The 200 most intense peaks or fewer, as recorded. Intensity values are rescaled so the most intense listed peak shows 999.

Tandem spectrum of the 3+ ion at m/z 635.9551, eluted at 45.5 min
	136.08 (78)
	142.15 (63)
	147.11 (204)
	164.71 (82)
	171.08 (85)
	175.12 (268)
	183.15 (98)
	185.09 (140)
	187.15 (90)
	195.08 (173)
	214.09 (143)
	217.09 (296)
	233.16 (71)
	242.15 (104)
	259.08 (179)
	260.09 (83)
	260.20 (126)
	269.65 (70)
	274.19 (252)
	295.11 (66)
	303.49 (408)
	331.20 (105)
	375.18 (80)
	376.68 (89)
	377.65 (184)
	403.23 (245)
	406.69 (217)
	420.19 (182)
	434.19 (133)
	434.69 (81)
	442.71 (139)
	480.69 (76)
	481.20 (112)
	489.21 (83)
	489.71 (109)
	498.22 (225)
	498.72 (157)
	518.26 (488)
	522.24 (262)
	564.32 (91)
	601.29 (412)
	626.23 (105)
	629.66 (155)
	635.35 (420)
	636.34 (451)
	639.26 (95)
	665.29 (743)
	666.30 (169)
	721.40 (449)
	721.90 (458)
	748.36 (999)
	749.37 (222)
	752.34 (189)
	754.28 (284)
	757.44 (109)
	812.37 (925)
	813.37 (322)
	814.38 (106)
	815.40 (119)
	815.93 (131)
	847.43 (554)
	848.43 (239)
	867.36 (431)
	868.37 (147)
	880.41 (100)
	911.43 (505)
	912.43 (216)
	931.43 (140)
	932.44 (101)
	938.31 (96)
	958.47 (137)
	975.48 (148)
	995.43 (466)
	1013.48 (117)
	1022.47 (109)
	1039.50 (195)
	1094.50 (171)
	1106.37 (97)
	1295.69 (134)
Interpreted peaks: y1 at 175.12, y2 at 274.19, y3 at 403.23, y4 at 518.26, y5 at 665.29, y6 at 812.37, y6^2 at 406.69, y7 at 911.43, y8 at 1039.50, b5 at 626.23, b6 at 754.28, b6^2 at 377.65, b7 at 867.36, b7^2 at 434.19, b8 at 995.43, b8^2 at 498.22, b9 at 1094.50, y5-CH4SO at 601.29, y6-CH4SO at 748.36, y7-CH4SO at 847.43, y8-NH3 at 1022.47, b2-H2O at 195.08, b8-CH4SO at 931.43, b8-H2O^2 at 489.21, b8-NH3^2 at 489.71, a2 at 185.09, internal QL at 242.15, internal FM[+15.9949] at 295.11, internal QVFM[+15.9949] at 522.24, internal PM[+15.9949]EHQ at 639.26, internal PM[+15.9949]EHQL at 752.34, b8^2 M+1 at 498.72, y6-CH4SO M+1 at 749.37, y6 M+1 at 813.37, y7-CH4SO M+1 at 848.43, b7 M+1 at 868.37, y7 M+1 at 912.43, b8-CH4SO M+1 at 932.44
Candidate: DPM[+15.9949]EHQLQVFM[+15.9949]DEVR
Assignment confidence: near certain, 99%
Calculated monoisotopic mass: 1904.8397 Da
Error: +2.0 ppm
Explained intensity: 62%
Bonds covered: 10 of 14
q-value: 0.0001
From protein: Eukaryotic translation initiation factor 3 subunit L (eIF3l, Q9VTU4)
Organism: Drosophila melanogaster
Precursor neutral mass: 1904.843 Da

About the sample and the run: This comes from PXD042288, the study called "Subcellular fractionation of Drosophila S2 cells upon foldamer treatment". Sample origin: Drosophila melanogaster. Conditions of this sample: material: cultured cells; medium: Schneider's Drosophila medium; time: 48 h. The sample was digested using trypsin. Acquisition: HCD on Q Exactive HF.